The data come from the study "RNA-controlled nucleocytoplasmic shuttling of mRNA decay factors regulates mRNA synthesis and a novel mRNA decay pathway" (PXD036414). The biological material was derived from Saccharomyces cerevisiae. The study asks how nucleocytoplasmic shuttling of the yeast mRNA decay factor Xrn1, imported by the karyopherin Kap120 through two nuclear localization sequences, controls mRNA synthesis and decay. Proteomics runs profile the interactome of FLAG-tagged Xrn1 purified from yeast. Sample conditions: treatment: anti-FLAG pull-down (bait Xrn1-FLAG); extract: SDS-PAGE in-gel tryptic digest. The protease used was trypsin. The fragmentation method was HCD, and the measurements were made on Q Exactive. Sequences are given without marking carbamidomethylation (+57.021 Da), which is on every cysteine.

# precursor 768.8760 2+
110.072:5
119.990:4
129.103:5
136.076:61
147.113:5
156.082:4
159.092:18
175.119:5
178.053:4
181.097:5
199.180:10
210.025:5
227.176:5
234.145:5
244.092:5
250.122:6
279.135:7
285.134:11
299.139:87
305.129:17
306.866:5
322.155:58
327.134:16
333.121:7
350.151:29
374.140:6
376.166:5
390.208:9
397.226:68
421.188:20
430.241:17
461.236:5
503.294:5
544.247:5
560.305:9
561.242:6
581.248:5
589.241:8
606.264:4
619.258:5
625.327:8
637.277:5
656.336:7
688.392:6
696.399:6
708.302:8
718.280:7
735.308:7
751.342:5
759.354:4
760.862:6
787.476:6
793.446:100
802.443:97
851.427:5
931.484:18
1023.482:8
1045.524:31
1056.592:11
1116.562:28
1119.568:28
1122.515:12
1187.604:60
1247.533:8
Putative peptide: WYAANEPTTLTNR
Chance of being right: 0.99
Formula: C68H101N19O22 | Calculated monoisotopic mass: 1535.7369 Da | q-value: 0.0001 | From protein: Post-transcriptional regulator MKT1 (MKT1, P40850) | Location: 489-501 | Protein's organism: Saccharomyces cerevisiae | Residues whose order the peaks leave open: W1-Y2, P7-T9, T11-N12
Peak assignments: {"175.119": "y1", "390.208": "y3", "503.294": "y4", "802.443": "y7", "931.484": "y8", "1045.524": "y9", "1116.562": "y10", "1187.604": "y11", "350.151": "b2", "421.188": "b3", "606.264": "b5", "735.308": "b6", "589.241": "b5-NH3", "718.280": "b6-NH3", "322.155": "a2", "244.092": "internal-NE", "136.076": "Imm-Y", "159.092": "Imm-W"}